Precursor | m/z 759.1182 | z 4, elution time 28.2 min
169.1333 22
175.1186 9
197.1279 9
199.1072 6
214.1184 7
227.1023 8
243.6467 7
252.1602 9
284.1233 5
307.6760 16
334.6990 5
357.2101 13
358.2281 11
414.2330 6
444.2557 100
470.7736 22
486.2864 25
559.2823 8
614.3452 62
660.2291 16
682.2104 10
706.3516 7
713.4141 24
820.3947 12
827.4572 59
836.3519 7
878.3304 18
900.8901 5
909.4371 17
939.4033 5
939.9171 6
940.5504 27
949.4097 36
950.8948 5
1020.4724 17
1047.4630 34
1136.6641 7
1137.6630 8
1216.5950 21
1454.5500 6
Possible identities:
#1 [+229.1629]-GAQQVNLPVPEGC[+57.0215]TDPVAENFDPTAR + a sodium ion in place of a proton (+21.982 Da) (site open) (confidence 0.90)
Protein match: Ribulose bisphosphate carboxylase/oxygenase activase, chloroplastic (RCA, P10896) | Residues: 439-464 | Organism: Arabidopsis thaliana
Identified fragments:
169.1333	internal PV-CO
175.1186	y1
197.1279	internal PV
199.1072	internal PT
214.1184	y4-NH3++
227.1023	internal PE
284.1233	internal PEG
358.2281	b2
444.2557	y4
486.2864	b3
559.2823	y5
614.3452	b4
682.2104	internal PEGC[+57.0215]TD[+21.9819]
706.3516	y6
713.4141	b5
820.3947	y7
827.4572	b6
836.3519	y15++
949.4097	y17++
1020.4724	y9
1047.4630	y19++
1136.6641	b9
1137.6630	b9 iso1
1216.5950	y11

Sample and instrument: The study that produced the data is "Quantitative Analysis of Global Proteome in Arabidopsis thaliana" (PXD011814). Taxonomy: Arabidopsis thaliana. Sample details: material: seedling. Enzymatic digestion was performed using trypsin. Note that the data were acquired on Q Exactive with HCD fragmentation.